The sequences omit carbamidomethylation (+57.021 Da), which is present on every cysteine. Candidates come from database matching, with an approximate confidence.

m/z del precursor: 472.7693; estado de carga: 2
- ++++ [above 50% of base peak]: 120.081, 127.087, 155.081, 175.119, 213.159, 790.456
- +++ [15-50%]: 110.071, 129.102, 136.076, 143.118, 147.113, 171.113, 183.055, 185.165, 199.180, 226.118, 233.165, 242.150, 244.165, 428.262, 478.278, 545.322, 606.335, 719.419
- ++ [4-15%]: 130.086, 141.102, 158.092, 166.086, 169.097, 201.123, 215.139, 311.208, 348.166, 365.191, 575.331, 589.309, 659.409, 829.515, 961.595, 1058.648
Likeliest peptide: GPALQLW(kyn)R (confidence 90%)
Modifications: oxidation to kynurenine on W7
Molecular formula: C43H69N13O11
Share of listed intensity explained: 46%
Bond coverage: 6 of 7
Measured neutral mass: 943.524 Da
Labelled peaks: 127.09 a2 | 141.10 internal PA-28 | 155.08 b2 | 158.09 y1-17 | 169.10 internal PA | 175.12 y1 | 226.12 b3 | 242.15 internal LQ | 348.17 y2-17 | 365.19 y2 | 478.28 y3 | 589.31 y4-17 | 606.34 y4 | 719.42 y5 | 790.46 y6

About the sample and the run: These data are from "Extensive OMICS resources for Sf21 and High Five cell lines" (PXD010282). The study covers Spodoptera frugiperda and Trichoplusia ni. Experimental condition: strain: Sf21; material: cells; extract: tryptic peptides, high pH reversed-phase prefractionated; method: MaxQuant Andromeda peak list, HCD FTMS. Protease used: trypsin. Multiply charged fragments may be listed at their singly charged m/z, since the data were charge-deconvoluted.